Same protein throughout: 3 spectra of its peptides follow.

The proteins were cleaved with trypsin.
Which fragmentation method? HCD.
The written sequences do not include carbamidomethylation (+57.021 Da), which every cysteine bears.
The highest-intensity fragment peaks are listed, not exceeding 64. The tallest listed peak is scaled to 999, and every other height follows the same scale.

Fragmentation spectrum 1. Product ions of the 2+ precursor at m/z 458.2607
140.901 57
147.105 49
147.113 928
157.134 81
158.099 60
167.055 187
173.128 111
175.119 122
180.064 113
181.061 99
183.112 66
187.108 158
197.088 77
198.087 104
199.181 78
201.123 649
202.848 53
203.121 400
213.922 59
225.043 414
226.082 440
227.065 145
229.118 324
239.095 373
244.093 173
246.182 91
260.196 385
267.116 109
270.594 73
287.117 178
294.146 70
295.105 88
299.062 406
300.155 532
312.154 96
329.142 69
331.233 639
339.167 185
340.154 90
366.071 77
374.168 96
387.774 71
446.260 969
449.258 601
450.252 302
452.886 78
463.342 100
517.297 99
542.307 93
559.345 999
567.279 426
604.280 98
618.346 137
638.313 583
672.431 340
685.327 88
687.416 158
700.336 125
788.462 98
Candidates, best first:
- QDIIDALK	99%
Peak labels: 147.113: y1, 201.123: int. DI-CO, 226.082: b2-H2O, 227.065: b2-NH3, 229.118: int. DI, 244.093: b2, 260.196: y2, 300.155: int. IDA, 331.233: y3, 339.167: b3-H2O, 340.154: b3-NH3, 446.260: y4, 449.258: precursor-H2O(2+), 559.345: y5, 567.279: b5-H2O, 638.313: b6-H2O, 672.431: y6

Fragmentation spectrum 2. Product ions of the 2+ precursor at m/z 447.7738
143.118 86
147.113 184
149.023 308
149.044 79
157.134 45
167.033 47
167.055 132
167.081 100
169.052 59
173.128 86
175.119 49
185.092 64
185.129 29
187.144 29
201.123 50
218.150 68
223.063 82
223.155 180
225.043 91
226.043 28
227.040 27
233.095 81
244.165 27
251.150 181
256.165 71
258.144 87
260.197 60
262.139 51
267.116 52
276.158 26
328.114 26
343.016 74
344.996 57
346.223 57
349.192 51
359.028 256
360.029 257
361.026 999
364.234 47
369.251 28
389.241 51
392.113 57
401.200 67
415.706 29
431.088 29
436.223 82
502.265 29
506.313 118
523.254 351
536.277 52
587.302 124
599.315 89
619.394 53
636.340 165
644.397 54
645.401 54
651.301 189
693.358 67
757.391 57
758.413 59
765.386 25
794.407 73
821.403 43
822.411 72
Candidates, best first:
- HLIAALEK	99%
Peak labels: 147.113: y1, 223.155: a2, 251.150: b2, 258.144: y2-H2O, 276.158: y2, 346.223: b3-H2O, 364.234: b3, 389.241: y3, 506.313: b5, 619.394: b6, 644.397: y6
Probable second peptide in the scan: EMISSMAK (2+, m/z 448.71): 218.150: y2, 349.192: y3, 436.223: y4, 523.254: y5, 636.340: y6

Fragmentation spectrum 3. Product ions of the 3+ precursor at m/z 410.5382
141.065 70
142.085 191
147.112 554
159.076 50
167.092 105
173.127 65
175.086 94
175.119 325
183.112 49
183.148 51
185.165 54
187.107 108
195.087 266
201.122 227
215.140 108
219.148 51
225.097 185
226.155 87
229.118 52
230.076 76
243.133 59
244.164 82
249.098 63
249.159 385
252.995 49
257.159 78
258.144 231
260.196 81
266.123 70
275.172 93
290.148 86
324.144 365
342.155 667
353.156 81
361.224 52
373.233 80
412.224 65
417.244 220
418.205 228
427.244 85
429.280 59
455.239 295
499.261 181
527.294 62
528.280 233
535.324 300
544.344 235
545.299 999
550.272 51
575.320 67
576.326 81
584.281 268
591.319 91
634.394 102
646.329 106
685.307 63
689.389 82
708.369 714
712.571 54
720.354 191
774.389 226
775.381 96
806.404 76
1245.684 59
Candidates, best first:
- HGFLEFSHQK	90%
Peak labels: 147.112: y1, 167.092: a2, 195.087: b2, 257.159: y2-H2O, 258.144: y2-NH3, 275.172: y2, 324.144: b3-H2O, 342.155: b3, 353.156: int. SHQ, 427.244: a4, 455.239: b4, 499.261: y4, 584.281: b5, 646.329: y5

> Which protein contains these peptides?
Aldehyde dehydrogenase (aldH, Q6MKW1, Bdellovibrio bacteriovorus).

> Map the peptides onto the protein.
QDIIDALK (40-47), HLIAALEK (261-268), HGFLEFSHQK (423-432).

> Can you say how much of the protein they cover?
Together they cover 26 out of 467 residues (6%).